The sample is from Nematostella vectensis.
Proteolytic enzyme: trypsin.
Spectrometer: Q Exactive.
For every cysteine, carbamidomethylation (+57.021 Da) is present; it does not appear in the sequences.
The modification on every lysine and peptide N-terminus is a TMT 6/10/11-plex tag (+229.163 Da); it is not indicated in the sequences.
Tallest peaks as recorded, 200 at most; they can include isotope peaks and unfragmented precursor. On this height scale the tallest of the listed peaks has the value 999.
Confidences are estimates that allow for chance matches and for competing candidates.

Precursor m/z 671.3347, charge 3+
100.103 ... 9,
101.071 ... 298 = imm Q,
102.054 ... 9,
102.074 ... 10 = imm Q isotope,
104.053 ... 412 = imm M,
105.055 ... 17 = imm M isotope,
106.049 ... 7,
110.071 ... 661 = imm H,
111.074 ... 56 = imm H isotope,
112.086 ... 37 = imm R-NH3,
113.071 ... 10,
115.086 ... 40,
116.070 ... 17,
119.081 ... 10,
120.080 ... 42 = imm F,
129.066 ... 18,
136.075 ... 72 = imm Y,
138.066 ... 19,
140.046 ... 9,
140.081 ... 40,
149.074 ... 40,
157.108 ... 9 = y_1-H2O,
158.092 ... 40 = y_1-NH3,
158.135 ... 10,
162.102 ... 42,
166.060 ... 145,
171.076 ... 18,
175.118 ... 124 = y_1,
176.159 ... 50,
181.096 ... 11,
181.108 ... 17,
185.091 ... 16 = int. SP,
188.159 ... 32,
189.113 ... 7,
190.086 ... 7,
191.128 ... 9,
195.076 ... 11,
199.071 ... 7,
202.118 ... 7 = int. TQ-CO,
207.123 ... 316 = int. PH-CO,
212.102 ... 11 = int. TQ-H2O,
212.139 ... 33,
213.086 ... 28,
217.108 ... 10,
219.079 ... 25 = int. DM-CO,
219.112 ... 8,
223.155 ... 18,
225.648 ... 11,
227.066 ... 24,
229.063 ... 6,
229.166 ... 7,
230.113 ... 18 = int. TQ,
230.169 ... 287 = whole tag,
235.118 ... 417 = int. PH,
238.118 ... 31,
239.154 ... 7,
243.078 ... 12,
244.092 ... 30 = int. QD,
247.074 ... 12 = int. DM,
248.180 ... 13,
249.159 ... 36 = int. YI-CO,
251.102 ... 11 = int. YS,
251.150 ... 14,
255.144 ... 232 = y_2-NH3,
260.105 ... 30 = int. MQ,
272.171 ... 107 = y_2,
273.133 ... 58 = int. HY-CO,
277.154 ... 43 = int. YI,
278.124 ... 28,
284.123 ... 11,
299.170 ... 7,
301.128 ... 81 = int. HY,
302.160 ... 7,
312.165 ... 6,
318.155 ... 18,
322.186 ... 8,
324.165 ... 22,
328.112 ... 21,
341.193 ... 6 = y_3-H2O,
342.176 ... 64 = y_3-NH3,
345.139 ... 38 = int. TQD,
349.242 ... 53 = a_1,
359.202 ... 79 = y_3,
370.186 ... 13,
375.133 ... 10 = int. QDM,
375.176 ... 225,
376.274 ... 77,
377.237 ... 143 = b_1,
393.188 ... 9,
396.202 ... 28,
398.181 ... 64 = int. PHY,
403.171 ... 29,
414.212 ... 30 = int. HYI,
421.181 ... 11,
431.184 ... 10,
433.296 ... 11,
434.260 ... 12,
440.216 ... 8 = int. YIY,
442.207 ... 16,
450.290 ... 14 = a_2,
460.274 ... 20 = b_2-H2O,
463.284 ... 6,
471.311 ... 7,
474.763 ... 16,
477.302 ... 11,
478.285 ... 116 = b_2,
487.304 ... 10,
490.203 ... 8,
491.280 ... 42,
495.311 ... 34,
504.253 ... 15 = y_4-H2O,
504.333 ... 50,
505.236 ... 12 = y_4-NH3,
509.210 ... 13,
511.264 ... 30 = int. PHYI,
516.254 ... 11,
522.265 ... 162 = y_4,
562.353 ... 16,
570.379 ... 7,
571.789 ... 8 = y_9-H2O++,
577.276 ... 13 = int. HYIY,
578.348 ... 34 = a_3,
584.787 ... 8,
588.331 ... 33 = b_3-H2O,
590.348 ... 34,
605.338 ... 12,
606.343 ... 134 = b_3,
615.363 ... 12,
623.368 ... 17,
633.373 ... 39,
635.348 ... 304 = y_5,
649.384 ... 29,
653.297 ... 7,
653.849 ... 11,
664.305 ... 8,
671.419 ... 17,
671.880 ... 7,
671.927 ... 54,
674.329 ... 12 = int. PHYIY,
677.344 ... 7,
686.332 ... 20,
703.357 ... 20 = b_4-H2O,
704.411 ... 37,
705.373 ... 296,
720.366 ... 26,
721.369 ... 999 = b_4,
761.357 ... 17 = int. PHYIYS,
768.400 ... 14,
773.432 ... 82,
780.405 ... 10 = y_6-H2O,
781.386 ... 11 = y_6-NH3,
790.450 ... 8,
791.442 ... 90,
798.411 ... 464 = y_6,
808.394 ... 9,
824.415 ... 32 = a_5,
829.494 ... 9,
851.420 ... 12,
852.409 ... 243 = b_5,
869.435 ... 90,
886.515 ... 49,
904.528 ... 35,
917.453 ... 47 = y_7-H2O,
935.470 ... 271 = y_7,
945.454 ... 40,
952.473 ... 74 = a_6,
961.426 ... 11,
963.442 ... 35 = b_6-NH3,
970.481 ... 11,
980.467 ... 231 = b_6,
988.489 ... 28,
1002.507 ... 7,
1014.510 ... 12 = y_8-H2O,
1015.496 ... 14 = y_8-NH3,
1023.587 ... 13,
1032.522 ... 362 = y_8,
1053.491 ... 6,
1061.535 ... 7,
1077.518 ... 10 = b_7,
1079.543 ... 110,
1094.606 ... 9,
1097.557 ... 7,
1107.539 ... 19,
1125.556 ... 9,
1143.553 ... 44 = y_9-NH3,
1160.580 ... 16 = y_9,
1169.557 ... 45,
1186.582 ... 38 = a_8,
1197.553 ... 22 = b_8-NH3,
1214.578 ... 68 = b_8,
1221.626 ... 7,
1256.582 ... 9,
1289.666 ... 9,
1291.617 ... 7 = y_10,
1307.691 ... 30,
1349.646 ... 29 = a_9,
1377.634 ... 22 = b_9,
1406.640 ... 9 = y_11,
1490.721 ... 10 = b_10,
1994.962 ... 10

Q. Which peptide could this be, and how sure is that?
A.
#1 FTQDMQPHYIYSPR (prob. 0.99)

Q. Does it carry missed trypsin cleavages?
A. No missed sites.